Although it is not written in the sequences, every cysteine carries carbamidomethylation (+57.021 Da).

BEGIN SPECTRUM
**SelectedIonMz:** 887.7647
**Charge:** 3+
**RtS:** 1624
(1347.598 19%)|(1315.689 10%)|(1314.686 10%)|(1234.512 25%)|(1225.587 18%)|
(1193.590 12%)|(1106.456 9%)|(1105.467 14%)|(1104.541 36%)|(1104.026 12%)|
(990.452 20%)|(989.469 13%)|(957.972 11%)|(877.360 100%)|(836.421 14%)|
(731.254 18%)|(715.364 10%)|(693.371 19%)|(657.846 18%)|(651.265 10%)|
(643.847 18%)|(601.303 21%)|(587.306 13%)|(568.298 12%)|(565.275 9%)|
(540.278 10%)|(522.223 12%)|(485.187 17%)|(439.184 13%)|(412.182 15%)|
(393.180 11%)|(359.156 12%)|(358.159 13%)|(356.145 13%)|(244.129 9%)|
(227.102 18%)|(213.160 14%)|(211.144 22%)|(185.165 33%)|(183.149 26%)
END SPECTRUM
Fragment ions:
393.180  y3 +MDK
522.223  y4 +E
651.265  y5 +E
877.360  y7 +PE
439.184  y7^2+
990.452  y8 +I
1105.467  y9 +D
1234.512  y10 +E
1347.598  y11 +I
565.275  b4
693.371  b5 +K
1104.541  b10
601.303  b11^2+ +P
1314.686  b12 +I
657.846  b12^2+
836.421  b15^2+ +IED
244.129  y2-H2O
183.149  internal PI-CO
211.144  internal PI
227.102  internal PE
356.145  internal PEE
358.159  internal IED
412.182  internal PEGGA
485.187  internal PEEE
568.298  internal PIIED
731.254  internal PEEEMD
1315.689  b12 13C
Putative IDs:
* KYSWKPEGGAPIIEDIPEEEMDK [very high]
Modifications: none; Calculated monoisotopic mass: 2660.2680 Da; Precursor mass error: +1.6 ppm; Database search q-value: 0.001; Neutral mass: 2660.272 Da; Residues the ladder does not order: K1-W4, P6-A10, P17-E18, M21-K23

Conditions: Digestion of the proteins employed trypsin. Recorded with HCD fragmentation (instrument: Q Exactive).